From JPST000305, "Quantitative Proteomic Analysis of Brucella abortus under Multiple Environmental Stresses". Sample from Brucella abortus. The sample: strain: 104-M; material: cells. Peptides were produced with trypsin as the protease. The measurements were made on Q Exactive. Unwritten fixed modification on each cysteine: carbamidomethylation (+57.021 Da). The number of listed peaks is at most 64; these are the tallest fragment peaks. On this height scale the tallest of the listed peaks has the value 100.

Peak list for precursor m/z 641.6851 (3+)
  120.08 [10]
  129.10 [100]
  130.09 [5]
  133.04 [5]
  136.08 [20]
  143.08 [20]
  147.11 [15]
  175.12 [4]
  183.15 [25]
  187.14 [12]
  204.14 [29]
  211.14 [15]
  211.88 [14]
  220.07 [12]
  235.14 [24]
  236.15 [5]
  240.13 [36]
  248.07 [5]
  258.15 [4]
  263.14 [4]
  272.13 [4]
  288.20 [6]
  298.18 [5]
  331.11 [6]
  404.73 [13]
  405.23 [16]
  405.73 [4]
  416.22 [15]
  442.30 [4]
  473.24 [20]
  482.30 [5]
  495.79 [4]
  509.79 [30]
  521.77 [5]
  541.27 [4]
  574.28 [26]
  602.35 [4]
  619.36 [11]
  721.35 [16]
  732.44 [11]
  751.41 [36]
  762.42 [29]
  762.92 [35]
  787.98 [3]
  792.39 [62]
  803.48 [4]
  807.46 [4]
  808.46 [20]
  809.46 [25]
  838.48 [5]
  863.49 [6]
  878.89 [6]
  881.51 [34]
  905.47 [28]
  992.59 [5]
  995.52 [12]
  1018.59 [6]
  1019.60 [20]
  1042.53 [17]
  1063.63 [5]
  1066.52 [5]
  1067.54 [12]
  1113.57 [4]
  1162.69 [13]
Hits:
* AAEKPISLAHIAFTGPDGK | 0.99
Formula: C87H139N23O26; Mass error: +3.8 ppm; Backbone bonds with an ion: 13 of 18; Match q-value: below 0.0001; Protein: Thiol:disulfide interchange protein, hypothetical (BruAb1_1956, Q57AS4); Protein positions: 90-108; Precursor neutral mass: 1922.033 Da; Residues whose order the peaks leave open: P5-L8, P16-D17
Peak labels:
y1-H2O+: 129.10
y8+: 792.39
b5-H2O++: 240.13
y15++ 13C: 762.92
b9+: 881.51
b10++: 509.79
y2+: 204.14
y15++: 762.42
y9+: 905.47
y6+: 574.28
int. PI-CO: 183.15
y5+: 473.24
b2+: 143.08
y10+: 1042.53
y7+: 721.35
int. PI: 211.14
y4+: 416.22
y1+: 147.11
int. PISLAH: 619.36
immonium F: 120.08
y1-NH3+: 130.09
y10++: 521.77
int. PIS: 298.18
int. PISLA: 482.30
b3+: 272.13
int. EK: 258.15
y11+: 1113.57